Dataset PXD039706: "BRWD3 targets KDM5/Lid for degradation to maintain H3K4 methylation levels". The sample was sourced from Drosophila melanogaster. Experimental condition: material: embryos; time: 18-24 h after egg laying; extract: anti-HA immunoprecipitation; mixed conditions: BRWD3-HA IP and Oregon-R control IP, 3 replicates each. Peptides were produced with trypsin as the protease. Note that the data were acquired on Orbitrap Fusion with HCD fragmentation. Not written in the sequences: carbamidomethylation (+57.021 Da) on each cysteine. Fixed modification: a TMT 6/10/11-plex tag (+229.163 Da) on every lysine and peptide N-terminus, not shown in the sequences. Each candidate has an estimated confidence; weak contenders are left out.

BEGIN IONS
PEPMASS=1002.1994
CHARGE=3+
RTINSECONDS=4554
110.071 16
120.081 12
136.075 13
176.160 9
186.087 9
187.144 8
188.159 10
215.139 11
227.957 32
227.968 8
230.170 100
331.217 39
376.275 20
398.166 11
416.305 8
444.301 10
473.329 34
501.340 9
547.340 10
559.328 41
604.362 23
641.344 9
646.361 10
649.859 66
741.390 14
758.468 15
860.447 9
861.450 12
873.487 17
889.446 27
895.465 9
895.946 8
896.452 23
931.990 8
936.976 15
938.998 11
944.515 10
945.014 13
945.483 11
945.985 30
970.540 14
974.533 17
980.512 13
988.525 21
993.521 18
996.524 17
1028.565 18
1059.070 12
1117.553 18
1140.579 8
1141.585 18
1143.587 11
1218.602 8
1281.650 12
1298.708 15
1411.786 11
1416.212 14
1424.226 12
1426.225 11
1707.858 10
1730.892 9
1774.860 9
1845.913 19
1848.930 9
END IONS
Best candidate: TIDSNEIDTLFIDNRPNNVGNGK (0.99)
Molecular formula: C123[13C]8H212N34[15N]2O44
Calculated mass: 3003.5667 Da
Mass error: +3.2 ppm
Protein: GH07444p (Dmel\CG1309, Q9VZF1)
Observed mass: 3003.576 Da
Order not fixed by the main ion series: N5-E6, I7-D8, L10-D13, N14-R15, P16-V19, N21-G22
Fragment assignments: 120.08 is F immonium | 230.17 is intact tag | 331.22 is b1 | 376.28 is y1 | 416.31 is a2 | 444.30 is b2 | 547.34 is y3 | 559.33 is b3 | 604.36 is y4 | 641.34 is y10-NH3²⁺ | 646.36 is b4 | 649.86 is y10²⁺ | 861.45 is a6 | 889.45 is b6 | 944.52 is y15²⁺ | 945.01 is y15²⁺+i | 993.52 is y16-NH3²⁺ | 996.52 is precursor-NH3³⁺ | 1028.57 is y8 | 1117.55 is b8 | 1218.60 is b9 | 1298.71 is y10